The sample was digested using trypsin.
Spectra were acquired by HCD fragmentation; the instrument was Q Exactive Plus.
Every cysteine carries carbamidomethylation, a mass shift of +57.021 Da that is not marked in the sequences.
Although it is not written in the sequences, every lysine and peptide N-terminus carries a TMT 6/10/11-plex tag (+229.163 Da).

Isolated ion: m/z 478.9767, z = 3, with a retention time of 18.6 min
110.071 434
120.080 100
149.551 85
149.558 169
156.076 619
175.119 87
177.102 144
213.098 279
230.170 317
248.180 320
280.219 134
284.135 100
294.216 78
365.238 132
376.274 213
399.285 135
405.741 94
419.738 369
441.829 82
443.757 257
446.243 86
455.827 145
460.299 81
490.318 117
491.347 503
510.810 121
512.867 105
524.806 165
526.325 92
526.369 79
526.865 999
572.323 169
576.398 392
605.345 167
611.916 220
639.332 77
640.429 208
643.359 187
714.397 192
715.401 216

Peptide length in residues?
10 amino acid residues.

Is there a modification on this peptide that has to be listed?
No, nothing to report.

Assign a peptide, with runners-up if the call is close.
* KPLIAAVAGH, probability 99%

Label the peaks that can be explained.
110.07 -> immonium H, 156.08 -> y1+, 213.10 -> y2+, 230.17 -> tag ion, 284.14 -> y3+, 294.22 -> b1++, 399.29 -> b3++, 455.83 -> b4++, 491.35 -> b5++, 526.87 -> b6++, 576.40 -> b7++, 611.92 -> b8++, 640.43 -> b9++

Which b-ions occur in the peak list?
b1, b3, b4, b5, b6, b7, b8 and b9.

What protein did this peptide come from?
Probable enoyl-CoA hydratase, mitochondrial (CTHT_0070770, G0SFG9, Chaetomium thermophilum), residues 129 to 138.